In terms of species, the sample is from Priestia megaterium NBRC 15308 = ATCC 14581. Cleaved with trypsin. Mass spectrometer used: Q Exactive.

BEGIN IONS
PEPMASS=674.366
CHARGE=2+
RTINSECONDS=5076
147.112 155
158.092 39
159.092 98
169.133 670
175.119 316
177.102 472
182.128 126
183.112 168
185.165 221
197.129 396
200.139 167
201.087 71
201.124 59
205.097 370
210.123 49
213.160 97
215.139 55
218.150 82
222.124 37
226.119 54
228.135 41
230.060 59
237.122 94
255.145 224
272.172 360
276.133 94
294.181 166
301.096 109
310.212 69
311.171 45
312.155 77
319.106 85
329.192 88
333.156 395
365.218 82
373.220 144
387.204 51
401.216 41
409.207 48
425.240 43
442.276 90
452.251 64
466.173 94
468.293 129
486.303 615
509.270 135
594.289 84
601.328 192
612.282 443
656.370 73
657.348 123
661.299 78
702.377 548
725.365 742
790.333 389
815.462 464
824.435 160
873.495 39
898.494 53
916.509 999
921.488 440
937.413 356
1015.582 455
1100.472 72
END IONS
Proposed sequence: GFQVTLTDLTPR (high, 99%)
Mods: none
Calculated monoisotopic mass: 1346.7194 Da
Explained intensity: 53%
Bonds covered: 10 of 11
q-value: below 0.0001
Source protein: UbiE/COQ5 methyltransferase family protein (BG04_5694, A0A0B6AQJ1)
Organism: Priestia megaterium
Measured neutral mass: 1346.717 Da
Residues whose order the peaks leave open: G1-F2
What each peak is: y1 at 175.119, y2 at 272.172, y3 at 373.220, y4 at 486.303, y5 at 601.328, y6 at 702.377, y7 at 815.462, y8 at 916.509, y9 at 1015.582, b2 at 205.097, b3 at 333.156, y1-NH3 at 158.092, y2-NH3 at 255.145, y4-H2O at 468.293, y8-H2O at 898.494, a2 at 177.102, int VT-H2O at 183.112, int TL-H2O at 197.129, int QV-CO at 200.139, int VT at 201.124, int TL at 215.139, int QV at 228.135, int FQ at 276.133